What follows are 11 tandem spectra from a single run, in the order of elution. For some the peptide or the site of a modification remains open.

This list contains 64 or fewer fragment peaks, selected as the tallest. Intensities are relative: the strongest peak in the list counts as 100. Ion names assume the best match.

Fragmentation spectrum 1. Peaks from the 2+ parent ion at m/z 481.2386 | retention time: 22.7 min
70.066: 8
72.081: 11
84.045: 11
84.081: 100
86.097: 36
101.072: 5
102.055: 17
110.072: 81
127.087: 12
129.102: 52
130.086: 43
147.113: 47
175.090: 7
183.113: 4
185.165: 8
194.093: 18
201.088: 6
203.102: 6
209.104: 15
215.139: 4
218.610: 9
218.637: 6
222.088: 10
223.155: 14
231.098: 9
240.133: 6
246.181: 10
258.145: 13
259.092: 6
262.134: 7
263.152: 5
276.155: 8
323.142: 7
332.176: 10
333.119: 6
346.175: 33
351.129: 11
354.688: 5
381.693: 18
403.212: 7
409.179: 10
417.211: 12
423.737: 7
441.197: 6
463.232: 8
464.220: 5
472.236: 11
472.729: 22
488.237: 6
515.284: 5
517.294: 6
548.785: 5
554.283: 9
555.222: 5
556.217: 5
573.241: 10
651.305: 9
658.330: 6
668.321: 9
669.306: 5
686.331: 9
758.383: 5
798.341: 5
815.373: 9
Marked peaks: nothing assigned
Proposed sequence: unidentified

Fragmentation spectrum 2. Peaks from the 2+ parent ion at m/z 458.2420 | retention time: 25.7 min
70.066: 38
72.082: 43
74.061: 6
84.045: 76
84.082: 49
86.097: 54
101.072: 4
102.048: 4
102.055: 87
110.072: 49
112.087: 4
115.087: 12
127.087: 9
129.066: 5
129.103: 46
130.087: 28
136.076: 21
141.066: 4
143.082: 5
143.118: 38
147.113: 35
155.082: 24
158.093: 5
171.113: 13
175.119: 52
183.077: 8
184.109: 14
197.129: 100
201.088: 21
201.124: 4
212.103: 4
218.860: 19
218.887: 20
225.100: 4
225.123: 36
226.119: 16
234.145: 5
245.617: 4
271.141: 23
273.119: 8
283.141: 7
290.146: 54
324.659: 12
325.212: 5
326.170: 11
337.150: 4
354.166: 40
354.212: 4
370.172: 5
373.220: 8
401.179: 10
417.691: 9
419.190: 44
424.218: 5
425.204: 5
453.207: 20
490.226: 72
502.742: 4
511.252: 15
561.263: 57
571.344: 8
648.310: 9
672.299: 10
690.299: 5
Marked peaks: nothing assigned
Proposed sequence: unknown

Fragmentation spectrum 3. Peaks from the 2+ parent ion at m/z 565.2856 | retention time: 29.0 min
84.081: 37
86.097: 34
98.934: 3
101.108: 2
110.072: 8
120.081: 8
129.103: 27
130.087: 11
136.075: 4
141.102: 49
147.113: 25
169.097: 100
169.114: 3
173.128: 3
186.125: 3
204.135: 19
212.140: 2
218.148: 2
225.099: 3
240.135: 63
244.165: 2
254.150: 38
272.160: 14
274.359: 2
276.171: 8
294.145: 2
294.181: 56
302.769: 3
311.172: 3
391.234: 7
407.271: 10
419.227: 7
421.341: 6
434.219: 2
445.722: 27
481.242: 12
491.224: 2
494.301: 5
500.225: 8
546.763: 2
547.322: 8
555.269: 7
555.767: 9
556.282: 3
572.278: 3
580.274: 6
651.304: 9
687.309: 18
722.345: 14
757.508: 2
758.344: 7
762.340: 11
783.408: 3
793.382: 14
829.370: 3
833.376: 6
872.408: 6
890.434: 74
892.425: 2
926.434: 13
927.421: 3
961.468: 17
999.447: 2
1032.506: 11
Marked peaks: nothing assigned
Proposed sequence: none found

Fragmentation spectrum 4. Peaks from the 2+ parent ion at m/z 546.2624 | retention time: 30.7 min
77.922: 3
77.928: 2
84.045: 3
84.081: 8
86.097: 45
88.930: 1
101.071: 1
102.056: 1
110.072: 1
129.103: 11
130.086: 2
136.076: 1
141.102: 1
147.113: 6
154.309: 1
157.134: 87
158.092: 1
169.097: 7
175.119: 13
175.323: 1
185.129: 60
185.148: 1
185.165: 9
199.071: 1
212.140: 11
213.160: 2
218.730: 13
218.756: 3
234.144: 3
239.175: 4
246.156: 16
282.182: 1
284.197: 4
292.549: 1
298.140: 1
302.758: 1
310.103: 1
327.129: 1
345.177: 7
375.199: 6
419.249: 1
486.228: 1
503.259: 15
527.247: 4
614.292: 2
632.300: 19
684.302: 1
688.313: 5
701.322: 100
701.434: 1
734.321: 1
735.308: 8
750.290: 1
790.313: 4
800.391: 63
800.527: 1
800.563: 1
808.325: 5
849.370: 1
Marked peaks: nothing assigned
Proposed sequence: unassigned

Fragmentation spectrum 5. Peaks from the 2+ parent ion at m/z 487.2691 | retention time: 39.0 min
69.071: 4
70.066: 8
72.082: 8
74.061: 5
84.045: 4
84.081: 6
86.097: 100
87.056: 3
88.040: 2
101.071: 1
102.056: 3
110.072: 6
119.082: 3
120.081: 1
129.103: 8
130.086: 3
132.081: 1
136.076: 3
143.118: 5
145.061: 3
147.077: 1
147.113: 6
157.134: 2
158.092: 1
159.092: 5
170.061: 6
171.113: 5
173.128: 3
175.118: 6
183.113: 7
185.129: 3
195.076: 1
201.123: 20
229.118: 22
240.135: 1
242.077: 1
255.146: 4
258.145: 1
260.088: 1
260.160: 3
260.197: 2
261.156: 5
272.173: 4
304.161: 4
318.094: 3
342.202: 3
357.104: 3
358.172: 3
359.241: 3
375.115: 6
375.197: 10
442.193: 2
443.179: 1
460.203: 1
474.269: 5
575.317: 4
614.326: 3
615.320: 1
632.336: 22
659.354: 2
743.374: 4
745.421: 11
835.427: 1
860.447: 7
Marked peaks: nothing assigned
Proposed sequence: unknown

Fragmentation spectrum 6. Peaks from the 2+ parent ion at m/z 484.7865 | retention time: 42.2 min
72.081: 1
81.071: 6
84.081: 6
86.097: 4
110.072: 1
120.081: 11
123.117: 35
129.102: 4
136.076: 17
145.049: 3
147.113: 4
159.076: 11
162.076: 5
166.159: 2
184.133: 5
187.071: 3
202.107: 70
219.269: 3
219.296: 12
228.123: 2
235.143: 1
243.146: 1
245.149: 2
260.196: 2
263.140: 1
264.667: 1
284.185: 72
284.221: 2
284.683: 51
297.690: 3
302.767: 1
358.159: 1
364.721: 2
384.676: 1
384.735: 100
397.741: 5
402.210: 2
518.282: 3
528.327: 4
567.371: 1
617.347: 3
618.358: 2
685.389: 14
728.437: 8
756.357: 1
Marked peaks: nothing assigned
Proposed sequence: unknown

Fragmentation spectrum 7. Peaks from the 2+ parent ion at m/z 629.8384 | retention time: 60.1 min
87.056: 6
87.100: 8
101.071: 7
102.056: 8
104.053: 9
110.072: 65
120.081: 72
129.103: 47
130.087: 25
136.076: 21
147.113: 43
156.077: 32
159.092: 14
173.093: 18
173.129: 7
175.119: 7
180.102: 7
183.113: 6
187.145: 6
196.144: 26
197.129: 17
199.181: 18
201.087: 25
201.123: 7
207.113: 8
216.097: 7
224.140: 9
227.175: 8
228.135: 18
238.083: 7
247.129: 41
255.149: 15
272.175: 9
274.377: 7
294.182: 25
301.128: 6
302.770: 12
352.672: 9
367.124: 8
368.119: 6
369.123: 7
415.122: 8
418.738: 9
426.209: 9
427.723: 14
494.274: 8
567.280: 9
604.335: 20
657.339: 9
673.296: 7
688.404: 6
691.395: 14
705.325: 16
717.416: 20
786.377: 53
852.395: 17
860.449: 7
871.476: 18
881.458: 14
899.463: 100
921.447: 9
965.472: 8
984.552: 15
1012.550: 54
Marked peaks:
247.129 y2+ +ID
494.274 b5+
657.339 b6+ +Y
786.377 b7+ +E
899.463 b8+ +L
1012.550 b9+ +L
881.458 b8-H2O+
984.552 a9+
102.056 immonium E
110.072 immonium H
136.076 immonium Y
Proposed sequence: IGSVHYELLID - 0.70

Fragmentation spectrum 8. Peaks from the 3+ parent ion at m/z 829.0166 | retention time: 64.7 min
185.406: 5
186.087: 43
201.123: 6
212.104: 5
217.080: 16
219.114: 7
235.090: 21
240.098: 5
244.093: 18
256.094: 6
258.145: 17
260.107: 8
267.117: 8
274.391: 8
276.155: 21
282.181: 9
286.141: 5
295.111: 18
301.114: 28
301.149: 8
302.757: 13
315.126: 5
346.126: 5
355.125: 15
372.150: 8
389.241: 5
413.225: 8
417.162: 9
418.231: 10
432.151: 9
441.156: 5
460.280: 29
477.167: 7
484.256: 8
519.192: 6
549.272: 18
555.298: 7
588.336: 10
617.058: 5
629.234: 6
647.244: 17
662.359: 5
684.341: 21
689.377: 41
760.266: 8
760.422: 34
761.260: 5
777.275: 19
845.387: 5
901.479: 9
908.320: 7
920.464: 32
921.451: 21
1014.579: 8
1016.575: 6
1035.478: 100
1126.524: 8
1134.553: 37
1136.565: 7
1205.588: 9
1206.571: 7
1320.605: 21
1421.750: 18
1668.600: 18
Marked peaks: nothing assigned
Proposed sequence: unassigned

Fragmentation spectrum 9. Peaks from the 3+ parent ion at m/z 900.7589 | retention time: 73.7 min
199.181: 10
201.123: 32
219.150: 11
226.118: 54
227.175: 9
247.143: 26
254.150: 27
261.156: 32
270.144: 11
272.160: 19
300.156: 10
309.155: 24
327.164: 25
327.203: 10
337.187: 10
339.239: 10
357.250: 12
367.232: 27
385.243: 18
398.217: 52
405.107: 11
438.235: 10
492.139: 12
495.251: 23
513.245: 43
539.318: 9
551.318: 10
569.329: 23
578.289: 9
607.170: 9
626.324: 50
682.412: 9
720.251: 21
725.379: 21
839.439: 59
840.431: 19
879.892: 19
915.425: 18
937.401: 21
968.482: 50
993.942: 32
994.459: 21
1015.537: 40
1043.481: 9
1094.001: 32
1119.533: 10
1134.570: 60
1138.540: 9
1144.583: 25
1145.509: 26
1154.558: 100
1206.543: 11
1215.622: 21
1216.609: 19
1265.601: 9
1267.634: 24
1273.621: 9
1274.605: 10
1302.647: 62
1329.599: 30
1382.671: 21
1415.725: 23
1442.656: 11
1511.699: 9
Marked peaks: nothing assigned
Proposed sequence: unidentified

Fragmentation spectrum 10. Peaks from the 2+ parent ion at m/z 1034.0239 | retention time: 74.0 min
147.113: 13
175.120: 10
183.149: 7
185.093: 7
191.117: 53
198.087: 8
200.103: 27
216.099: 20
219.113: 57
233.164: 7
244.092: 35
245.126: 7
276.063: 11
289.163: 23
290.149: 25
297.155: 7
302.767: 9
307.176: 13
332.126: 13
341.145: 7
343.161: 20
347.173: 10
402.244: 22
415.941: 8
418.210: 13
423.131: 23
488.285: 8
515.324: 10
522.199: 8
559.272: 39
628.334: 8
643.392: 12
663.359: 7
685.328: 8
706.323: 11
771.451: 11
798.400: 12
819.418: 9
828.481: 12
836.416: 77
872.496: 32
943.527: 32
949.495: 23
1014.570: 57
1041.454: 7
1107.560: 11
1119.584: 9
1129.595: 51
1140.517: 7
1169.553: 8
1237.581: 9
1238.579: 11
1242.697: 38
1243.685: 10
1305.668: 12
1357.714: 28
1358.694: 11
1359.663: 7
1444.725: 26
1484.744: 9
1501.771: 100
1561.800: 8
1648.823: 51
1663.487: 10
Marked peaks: nothing assigned
Proposed sequence: no reliable match

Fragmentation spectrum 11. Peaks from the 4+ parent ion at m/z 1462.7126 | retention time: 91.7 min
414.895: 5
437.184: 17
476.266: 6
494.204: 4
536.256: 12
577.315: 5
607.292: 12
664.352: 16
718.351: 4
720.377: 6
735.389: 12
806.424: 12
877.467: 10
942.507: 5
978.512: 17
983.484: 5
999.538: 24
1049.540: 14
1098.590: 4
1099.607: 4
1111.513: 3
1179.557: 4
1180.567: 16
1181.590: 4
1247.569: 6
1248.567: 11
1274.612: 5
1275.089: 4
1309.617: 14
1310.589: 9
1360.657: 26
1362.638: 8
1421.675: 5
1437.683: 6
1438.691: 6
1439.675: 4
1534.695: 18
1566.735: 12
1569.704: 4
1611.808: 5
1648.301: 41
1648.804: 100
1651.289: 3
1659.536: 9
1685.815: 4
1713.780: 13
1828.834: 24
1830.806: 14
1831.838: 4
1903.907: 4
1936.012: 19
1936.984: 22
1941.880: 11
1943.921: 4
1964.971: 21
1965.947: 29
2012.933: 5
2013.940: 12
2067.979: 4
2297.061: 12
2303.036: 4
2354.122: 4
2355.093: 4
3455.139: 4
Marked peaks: nothing assigned
Proposed sequence: not identified

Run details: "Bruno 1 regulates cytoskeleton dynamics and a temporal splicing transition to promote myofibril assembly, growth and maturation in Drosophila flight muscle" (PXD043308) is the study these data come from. The material is from Drosophila melanogaster. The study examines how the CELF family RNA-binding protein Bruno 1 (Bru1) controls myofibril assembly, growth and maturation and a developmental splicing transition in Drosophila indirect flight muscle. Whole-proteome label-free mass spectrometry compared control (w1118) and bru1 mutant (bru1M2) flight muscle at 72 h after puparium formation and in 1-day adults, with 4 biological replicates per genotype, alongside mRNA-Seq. Sample details: material: flight muscle. Digestion of the proteins employed trypsin. Precursors were fragmented using HCD; instrument: Q Exactive HF.